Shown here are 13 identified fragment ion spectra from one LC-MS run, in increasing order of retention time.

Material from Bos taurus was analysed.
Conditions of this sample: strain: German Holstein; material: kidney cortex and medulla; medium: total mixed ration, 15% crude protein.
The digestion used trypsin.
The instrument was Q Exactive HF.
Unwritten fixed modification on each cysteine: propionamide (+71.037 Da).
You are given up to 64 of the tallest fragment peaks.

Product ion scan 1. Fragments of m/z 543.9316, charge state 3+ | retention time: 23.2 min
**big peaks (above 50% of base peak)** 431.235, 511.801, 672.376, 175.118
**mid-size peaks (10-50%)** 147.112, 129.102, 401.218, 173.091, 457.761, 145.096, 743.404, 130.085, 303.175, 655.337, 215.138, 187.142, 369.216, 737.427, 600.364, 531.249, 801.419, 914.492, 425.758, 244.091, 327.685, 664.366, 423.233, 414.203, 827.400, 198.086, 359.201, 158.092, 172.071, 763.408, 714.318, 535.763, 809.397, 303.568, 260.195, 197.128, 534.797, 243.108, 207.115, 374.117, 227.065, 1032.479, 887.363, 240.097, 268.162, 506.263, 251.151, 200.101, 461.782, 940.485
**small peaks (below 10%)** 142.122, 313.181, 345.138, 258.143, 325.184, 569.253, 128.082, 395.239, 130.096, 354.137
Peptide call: LTQDEEGNAQLQQR 99%
Fragment matches: 158.092 = y1-NH3, 175.118 = y1, 187.142 = a2, 197.128 = b2-H2O, 215.138 = b2, 243.108 = int GNA, 303.175 = y2, 325.184 = b3-H2O, 345.138 = int TQD, 374.117 = int DEE, 414.203 = y3-NH3, 431.235 = y3, 569.253 = b5-H2O, 655.337 = y5-NH3, 672.376 = y5, 743.404 = y6, 887.363 = b8, 914.492 = y8

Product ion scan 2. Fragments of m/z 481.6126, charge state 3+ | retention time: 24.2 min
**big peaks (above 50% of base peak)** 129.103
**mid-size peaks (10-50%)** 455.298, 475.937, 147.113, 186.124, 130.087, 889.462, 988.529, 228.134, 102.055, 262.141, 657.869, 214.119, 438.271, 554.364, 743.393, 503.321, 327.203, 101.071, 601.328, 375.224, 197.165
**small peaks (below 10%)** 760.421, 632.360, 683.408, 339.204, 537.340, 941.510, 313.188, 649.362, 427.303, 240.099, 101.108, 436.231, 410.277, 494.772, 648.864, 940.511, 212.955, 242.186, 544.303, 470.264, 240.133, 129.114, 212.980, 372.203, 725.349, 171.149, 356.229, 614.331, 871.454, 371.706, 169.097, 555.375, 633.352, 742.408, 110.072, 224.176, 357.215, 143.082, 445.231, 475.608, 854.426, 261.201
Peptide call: KLNVVEQEKIDK 99%
Fragment matches: 101.071 = Imm-Q, 101.108 = a1, 102.055 = Imm-E, 129.103 = y1-H2O, 130.087 = y1-NH3, 147.113 = y1, 186.124 = int NV-CO, 214.119 = int NV, 224.176 = b2-H2O, 228.134 = int LN, 242.186 = b2, 262.141 = y2, 313.188 = int NVV, 327.203 = int LNV, 339.204 = b3-NH3, 356.229 = b3, 357.215 = y3-H2O, 371.706 = y6-H2O++, 372.203 = y6-NH3++, 375.224 = y3, 427.303 = a4, 436.231 = y7-H2O++, 438.271 = b4-NH3, 445.231 = y7++, 455.298 = b4, 475.608 = precursor-H2O+++, 475.937 = precursor-NH3+++, 494.772 = y8++, 503.321 = y4, 537.340 = b5-NH3, 544.303 = y9++, 554.364 = b5, 601.328 = y10++, 632.360 = y5, 648.864 = b11++, 649.362 = y11-NH3++, 657.869 = y11++, 683.408 = b6, 742.408 = y6-H2O, 743.393 = y6-NH3, 760.421 = y6, 871.454 = y7-H2O, 889.462 = y7, 940.511 = b8, 941.510 = b8 13C, 988.529 = y8

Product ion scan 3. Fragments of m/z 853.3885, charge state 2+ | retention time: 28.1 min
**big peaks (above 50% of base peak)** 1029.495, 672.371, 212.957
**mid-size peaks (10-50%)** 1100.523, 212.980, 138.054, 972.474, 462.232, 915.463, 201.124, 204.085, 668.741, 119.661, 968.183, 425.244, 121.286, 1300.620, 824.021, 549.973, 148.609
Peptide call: VETEM[+15.9949]AGGNEPLSAER 90%
Fragment matches: 201.124 = a2, 462.232 = y4, 672.371 = y6, 915.463 = y8, 972.474 = y9, 1029.495 = y10, 1100.523 = y11

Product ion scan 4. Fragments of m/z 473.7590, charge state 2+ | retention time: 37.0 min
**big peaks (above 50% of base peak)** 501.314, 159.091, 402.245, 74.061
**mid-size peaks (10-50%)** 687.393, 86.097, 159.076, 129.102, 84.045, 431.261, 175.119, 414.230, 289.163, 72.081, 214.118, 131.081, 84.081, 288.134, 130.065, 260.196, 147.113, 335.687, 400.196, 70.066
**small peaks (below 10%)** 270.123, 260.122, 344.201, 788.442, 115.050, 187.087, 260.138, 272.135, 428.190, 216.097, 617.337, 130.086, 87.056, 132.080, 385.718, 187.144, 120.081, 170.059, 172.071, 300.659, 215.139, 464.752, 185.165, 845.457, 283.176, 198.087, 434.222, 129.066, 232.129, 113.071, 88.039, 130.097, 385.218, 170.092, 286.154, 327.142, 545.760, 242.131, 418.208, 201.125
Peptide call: TGTWVINR 99%
Fragment matches: 72.081 = Imm-V, 74.061 = a1, 86.097 = Imm-L/I, 87.056 = Imm-N, 131.081 = a2, 159.076 = b2, 159.091 = Imm-W, 175.119 = y1, 232.129 = a3, 260.122 = b3, 260.138 = int TW-CO, 270.123 = int TW-H2O, 272.135 = y2-NH3, 286.154 = int WV, 288.134 = int TW, 289.163 = y2, 335.687 = y5-NH3++, 344.201 = y5++, 385.218 = y3-NH3, 385.718 = y6-H2O++, 402.245 = y3, 414.230 = y7-H2O++, 428.190 = b4-H2O, 464.752 = precursor-H2O++, 501.314 = y4, 687.393 = y5, 788.442 = y6, 845.457 = y7

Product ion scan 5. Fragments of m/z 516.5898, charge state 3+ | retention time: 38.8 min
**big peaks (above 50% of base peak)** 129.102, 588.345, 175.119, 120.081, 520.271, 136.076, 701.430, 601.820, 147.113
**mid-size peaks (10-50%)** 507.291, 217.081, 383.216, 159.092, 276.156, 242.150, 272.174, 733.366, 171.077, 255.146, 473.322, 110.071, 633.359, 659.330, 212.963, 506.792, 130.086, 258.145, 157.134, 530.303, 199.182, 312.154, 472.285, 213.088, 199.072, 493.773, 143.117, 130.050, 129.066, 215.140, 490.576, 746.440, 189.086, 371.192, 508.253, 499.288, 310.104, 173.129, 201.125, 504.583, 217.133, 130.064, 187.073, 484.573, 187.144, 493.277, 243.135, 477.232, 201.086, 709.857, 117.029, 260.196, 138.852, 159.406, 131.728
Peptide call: [+42.0106]-STDAEQQLLHHAR 99%
Fragment matches: 110.071 = Imm-H, 130.050 = b1, 175.119 = y1, 213.088 = b2-H2O, 383.216 = y3, 493.277 = y8-NH3++, 520.271 = y4, 601.820 = y10++, 633.359 = y5, 659.330 = y11++, 709.857 = y12++, 746.440 = y6

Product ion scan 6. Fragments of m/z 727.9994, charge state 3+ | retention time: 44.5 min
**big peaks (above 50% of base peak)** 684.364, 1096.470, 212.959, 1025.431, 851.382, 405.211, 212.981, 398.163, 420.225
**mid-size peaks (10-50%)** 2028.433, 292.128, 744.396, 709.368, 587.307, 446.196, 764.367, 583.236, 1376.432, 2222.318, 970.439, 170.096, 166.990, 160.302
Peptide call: QYLPGNEQGVACSGSEASWK 90%
Fragment matches: 292.128 = b2, 405.211 = b3, 420.225 = y3, 764.367 = y7, 851.382 = y8, 970.439 = b9-NH3, 1025.431 = y9, 1096.470 = y10

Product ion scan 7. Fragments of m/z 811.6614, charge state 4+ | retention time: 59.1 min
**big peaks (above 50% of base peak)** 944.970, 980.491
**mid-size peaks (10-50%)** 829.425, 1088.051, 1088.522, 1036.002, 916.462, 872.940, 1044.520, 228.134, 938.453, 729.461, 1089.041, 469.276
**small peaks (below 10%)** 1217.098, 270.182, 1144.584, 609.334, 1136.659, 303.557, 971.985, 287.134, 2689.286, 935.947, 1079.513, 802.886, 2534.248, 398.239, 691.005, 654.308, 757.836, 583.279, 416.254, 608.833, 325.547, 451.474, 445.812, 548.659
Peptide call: GLVQAGTGQGSLSQAGSSPTQDRDTDVLSAALR 90%
Fragment matches: 228.134 = int VQ, 270.182 = b3, 287.134 = int TGQ, 398.239 = b4, 469.276 = b5, 608.833 = y11++, 609.334 = b7-H2O, 729.461 = y7, 829.425 = y15++, 872.940 = y16++, 916.462 = y17++, 944.970 = y18++, 971.985 = y19-NH3++, 980.491 = y19++, 1036.002 = y20-NH3++, 1044.520 = y20++, 1079.513 = y21-NH3++, 1144.584 = y22++

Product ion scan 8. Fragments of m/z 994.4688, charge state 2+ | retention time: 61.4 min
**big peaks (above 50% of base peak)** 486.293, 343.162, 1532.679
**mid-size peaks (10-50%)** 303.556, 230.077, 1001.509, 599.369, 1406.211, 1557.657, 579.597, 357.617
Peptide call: NDIIGGCENPCMIPIEK 90%
Fragment matches: 230.077 = b2, 343.162 = b3, 486.293 = y4, 599.369 = y5, 1001.509 = y8, 1532.679 = y13

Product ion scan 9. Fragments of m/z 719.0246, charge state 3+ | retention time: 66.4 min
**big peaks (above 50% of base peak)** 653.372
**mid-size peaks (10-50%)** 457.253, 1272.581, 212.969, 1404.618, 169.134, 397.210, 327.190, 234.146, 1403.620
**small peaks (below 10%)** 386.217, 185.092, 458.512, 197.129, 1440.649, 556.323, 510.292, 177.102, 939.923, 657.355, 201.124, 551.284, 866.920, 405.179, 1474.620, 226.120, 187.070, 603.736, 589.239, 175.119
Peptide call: GFSLQLSDHSEAMVPVAGPGR 90%
Fragment matches: 169.134 = int VP-CO, 175.119 = y1, 177.102 = a2, 197.129 = int VP, 201.124 = int SL, 226.120 = int AGP, 327.190 = y7++, 386.217 = y4, 457.253 = y5, 556.323 = y6, 653.372 = y7, 866.920 = y17-H2O++, 1272.581 = b12, 1403.620 = b13, 1404.618 = b13 13C

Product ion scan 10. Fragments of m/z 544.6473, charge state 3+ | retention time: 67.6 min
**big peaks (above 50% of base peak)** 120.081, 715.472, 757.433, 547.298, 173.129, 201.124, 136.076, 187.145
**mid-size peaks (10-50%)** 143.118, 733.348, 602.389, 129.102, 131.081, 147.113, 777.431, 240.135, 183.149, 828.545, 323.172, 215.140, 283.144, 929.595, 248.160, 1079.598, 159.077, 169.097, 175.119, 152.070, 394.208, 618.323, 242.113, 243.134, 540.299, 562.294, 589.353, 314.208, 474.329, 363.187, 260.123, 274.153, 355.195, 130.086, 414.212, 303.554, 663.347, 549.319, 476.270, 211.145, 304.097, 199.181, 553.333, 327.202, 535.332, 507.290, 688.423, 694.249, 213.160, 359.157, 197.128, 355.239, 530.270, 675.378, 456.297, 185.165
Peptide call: SILPAAPGPAPIPFQR 90%
Fragment matches: 120.081 = Imm-F, 173.129 = a2, 175.119 = y1, 201.124 = b2, 240.135 = int PAA, 274.153 = y4++, 314.208 = b3, 323.172 = int APGP, 394.208 = int PAAPG, 530.270 = y4-NH3, 540.299 = y10++, 547.298 = y4, 553.333 = b6, 757.433 = y6, 1079.598 = y10

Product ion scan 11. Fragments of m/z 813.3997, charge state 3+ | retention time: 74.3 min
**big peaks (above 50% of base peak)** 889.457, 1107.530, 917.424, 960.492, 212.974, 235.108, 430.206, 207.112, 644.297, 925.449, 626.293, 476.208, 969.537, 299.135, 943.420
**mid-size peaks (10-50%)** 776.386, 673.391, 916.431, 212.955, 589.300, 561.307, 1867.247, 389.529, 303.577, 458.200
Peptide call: FGGVDIPNSPFTVM[+15.9949]ATDGEVAAVK 90%
Fragment matches: 299.135 = int PNS, 458.200 = b5-H2O, 476.208 = b5, 589.300 = b6, 644.297 = int PNSPFT, 673.391 = y7, 776.386 = y15++, 889.457 = y9, 925.449 = y18++, 960.492 = y10, 1107.530 = y11

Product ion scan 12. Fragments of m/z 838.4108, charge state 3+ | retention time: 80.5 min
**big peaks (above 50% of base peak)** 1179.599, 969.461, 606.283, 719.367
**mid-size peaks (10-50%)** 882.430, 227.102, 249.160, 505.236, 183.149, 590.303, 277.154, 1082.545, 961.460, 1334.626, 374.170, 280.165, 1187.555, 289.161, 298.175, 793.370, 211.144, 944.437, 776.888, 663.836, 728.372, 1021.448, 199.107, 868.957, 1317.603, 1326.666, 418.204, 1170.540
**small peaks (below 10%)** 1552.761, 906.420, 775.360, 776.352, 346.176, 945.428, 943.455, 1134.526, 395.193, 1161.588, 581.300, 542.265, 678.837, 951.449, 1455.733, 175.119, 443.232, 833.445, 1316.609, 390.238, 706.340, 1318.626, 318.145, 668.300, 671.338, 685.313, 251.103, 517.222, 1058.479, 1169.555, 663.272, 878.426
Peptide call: YILSDNSPAPEFPLSYLTSENR 99%
Fragment matches: 175.119 = y1, 183.149 = int PL-CO, 199.107 = int PE-CO, 211.144 = int PL, 227.102 = int PE, 249.160 = a2, 251.103 = int SY, 277.154 = b2, 280.165 = int PLS-H2O, 289.161 = y2, 298.175 = int PLS, 374.170 = int PEF, 390.238 = b3, 395.193 = int PAPE, 418.204 = y3, 505.236 = y4, 581.300 = y10-H2O++, 590.303 = y10++, 606.283 = y5, 663.836 = y11++, 671.338 = int PEFPLS, 706.340 = b6, 719.367 = y6, 775.360 = b7-H2O, 776.352 = b7-NH3, 776.888 = y13++, 793.370 = b7, 882.430 = y7, 943.455 = b9-H2O, 944.437 = b9-NH3, 951.449 = y8-H2O, 961.460 = b9, 969.461 = y8, 1082.545 = y9, 1161.588 = y10-H2O, 1169.555 = b11-H2O, 1179.599 = y10, 1187.555 = b11, 1316.609 = b12-H2O, 1317.603 = b12-NH3, 1326.666 = y11, 1334.626 = b12, 1552.761 = y13
Probable co-eluting peptide: VLIYNRPHTDM[+15.9949]VPLAPGYYLDWDEELSK (4+, m/z 838.42): 906.420 = y7, 1021.448 = y8, 1134.526 = y9, 1455.733 = b12

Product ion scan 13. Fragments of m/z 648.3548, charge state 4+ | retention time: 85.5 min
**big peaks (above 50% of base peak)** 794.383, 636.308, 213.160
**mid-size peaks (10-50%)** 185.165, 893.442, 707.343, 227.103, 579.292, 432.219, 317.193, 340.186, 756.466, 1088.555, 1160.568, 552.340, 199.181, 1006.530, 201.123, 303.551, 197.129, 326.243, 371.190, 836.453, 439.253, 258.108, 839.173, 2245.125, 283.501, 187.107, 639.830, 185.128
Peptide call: LVLPVAYEFNPELVLVSAGFDAAR 90%
Fragment matches: 185.165 = a2, 187.107 = int VS, 197.129 = int PV, 213.160 = b2, 227.103 = int PE, 258.108 = int DAA, 317.193 = y3, 326.243 = b3, 340.186 = int PEL, 432.219 = y4, 439.253 = int PELV, 552.340 = int PELVL, 579.292 = y5, 636.308 = y6, 707.343 = y7, 756.466 = b7, 794.383 = y8, 893.442 = y9, 1006.530 = y10